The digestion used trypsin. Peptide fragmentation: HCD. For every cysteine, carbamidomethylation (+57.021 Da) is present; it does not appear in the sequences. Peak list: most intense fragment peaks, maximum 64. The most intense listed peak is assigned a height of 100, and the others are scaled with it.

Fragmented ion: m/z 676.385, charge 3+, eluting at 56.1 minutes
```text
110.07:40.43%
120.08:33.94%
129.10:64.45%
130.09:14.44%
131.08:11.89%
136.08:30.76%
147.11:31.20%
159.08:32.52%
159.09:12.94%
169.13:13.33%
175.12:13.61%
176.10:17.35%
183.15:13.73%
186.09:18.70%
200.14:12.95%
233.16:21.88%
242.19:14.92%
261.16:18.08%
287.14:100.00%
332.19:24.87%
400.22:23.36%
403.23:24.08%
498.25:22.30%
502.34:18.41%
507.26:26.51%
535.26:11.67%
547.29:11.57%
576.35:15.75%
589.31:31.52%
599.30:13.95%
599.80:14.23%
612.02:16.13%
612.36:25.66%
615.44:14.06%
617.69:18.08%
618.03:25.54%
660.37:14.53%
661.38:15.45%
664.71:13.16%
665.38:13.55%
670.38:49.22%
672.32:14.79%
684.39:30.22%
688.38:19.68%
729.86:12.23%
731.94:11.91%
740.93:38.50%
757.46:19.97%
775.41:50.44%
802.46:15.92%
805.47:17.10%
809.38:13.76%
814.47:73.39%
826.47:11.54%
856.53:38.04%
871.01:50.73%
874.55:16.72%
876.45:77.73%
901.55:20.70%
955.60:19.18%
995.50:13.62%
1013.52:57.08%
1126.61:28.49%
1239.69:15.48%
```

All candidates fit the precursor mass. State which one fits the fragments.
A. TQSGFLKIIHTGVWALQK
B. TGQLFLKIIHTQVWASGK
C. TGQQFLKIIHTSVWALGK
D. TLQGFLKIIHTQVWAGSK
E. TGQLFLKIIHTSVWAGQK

Candidate E, TGQLFLKIIHTSVWAGQK.

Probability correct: 0.99
Peaks accounted for: imm. H = 110.07, imm. F = 120.08, y1-H2O = 129.10, y1-NH3 = 130.09, a2 = 131.08, y1 = 147.11, b2 = 159.08, imm. W = 159.09, GQ internal = 186.09, LF-CO internal = 233.16, LK internal = 242.19, LF internal = 261.16, b3 = 287.14, y3 = 332.19, b4 = 400.22, y4 = 403.23, y9-H2O^2 = 498.25, LFLK internal = 502.34, y9^2 = 507.26, b5 = 547.29, b10^2 = 576.35, y5 = 589.31, b6 = 660.37, b12-H2O^2 = 661.38, b12^2 = 670.38, y12^2 = 684.39, y6 = 688.38, y13-H2O^2 = 731.94, y13^2 = 740.93, y7 = 775.41, y14-H2O^2 = 805.47, y14^2 = 814.47, y15^2 = 871.01, y8 = 876.45, b8 = 901.55, y9-H2O = 995.50, y9 = 1013.52, y10 = 1126.61, y11 = 1239.69